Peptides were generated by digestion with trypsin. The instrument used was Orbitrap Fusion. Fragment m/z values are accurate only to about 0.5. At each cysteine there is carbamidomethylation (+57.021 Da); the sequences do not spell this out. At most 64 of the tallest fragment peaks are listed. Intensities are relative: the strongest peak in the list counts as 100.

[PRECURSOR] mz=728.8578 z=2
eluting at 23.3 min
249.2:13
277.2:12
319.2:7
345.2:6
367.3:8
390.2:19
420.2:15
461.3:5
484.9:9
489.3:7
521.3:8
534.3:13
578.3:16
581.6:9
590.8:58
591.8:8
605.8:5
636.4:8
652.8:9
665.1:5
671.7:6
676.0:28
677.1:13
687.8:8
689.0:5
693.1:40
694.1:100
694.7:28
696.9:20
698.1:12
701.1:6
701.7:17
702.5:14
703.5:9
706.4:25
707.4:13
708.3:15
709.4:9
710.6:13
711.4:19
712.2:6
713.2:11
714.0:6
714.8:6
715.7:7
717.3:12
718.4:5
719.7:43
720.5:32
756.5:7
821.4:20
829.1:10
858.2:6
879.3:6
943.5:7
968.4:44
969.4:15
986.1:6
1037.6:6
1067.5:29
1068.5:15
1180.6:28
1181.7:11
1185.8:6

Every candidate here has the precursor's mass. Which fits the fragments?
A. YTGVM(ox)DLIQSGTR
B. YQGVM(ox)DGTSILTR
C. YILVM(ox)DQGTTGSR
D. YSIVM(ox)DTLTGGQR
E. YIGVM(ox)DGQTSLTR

C

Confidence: 0.99
Peak assignments: 590.8 = y11++, 968.4 = y9, 719.7 = prec-H2O++, 1067.5 = y10, 1180.6 = y11, 706.4 = y7, 821.4 = y8, 390.2 = b3, 578.3 = y6, 969.4 = y9 iso1, 1068.5 = y10 iso1, 420.2 = y4, 707.4 = y7 iso1, 249.2 = a2, 534.3 = y10++, 277.2 = b2, 1181.7 = y11 iso1, 484.9 = y9++, 521.3 = y5, 636.4 = b5, 489.3 = b4, 319.2 = y3, 1037.6 = b9, 879.3 = b7, 461.3 = a4